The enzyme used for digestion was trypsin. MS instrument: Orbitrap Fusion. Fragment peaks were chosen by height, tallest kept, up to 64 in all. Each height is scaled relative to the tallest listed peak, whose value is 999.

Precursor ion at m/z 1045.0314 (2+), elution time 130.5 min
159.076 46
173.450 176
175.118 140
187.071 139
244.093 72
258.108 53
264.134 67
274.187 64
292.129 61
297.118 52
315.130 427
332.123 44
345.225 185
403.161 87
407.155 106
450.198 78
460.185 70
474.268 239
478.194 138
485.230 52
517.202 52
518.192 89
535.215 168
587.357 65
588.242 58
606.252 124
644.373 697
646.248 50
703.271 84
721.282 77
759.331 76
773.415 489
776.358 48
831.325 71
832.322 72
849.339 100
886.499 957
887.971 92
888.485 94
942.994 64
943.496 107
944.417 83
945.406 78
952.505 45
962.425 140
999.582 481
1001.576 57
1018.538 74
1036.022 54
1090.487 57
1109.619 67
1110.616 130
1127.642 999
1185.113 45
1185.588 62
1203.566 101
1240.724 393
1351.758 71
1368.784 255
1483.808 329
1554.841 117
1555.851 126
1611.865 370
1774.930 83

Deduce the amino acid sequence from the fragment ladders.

Since the precursor at m/z 1045.0314 has charge 2+, its neutral mass is 2088.048 Da.

y ladder (C-terminus first), start = water + proton (19.018):
y1 175.118: +156.100 = R
y2 274.187: +99.069 = V
y3 345.225: +71.038 = A
y4 474.268: +129.043 = E
y5 587.357: +113.089 = L/I
y6 644.373: +57.016 = G
y7 773.415: +129.042 = E
y8 886.499: +113.084 = L/I
y9 999.582: +113.083 = L/I
y10 1127.642: +128.060 = Q
y11 1240.724: +113.082 = L/I
y12 1368.784: +128.060 = Q
y13 1483.808: +115.024 = D
y14 1554.841: +71.033 = A
y15 1611.865: +57.024 = G
y16 1774.930: +163.065 = Y
MH+ exceeds the last y ion by 314.13, corresponding to maybe Q + W; order not shown

From the N-terminus, the b series, with one proton (1.007) as its origin:
b(n) 187.071: +186.064 = maybe W, or A + D, or E + G; order not shown
b(n) 315.130: +128.059 = Q
b(n) 478.194: +163.064 = Y
b(n) 535.215: +57.021 = G
b(n) 606.252: +71.037 = A
b(n) 721.282: +115.030 = D
b(n) 849.339: +128.057 = Q
b(n) 962.425: +113.086 = L/I
b(n) 1090.487: +128.062 = Q
b(n) 1203.566: +113.079 = L/I

Result: (186.064 Da)QYGADQLQLLEGLEAVR, incomplete where a mass is shown. Mass does not tell L from I, so L stands for either.

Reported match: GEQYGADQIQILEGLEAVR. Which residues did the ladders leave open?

Gap 186.064 -> GE (186.064)
Peptide mass: 2088.049 Da (calculated).

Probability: 0.99
Ions assigned: y1+ 175.118 | y2+ 274.187 | y3+ 345.225 | y4+ 474.268 | y5+ 587.357 | y6+ 644.373 | y7+ 773.415 | y8+ 886.499 | y9+ 999.582 | y10+ 1127.642 | y11+ 1240.724 | y12+ 1368.784 | y13+ 1483.808 | y14+ 1554.841 | y15+ 1611.865 | y16+ 1774.930 | y16++ 887.971 | b2+ 187.071 | b3+ 315.130 | b4+ 478.194 | b5+ 535.215 | b6+ 606.252 | b7+ 721.282 | b8+ 849.339 | b9+ 962.425 | b10+ 1090.487 | b11+ 1203.566 | y10-NH3+ 1110.616 | y12-NH3+ 1351.758 | y17-H2O++ 942.994 | b3-H2O+ 297.118 | b4-H2O+ 460.185 | b5-H2O+ 517.202 | b5-NH3+ 518.192 | b6-H2O+ 588.242 | b7-H2O+ 703.271 | b8-H2O+ 831.325 | b9-H2O+ 944.417 | a2+ 159.076 | a4+ 450.198 | precursor-H2O++ 1036.022 | DQ internal 244.093 | EQ internal 258.108 | QY-CO internal 264.134 | QY internal 292.129 | YGAD internal 407.155 | b8-H2O+ iso1 832.322 | y17-H2O++ iso1 943.496 | y14+ iso1 1555.851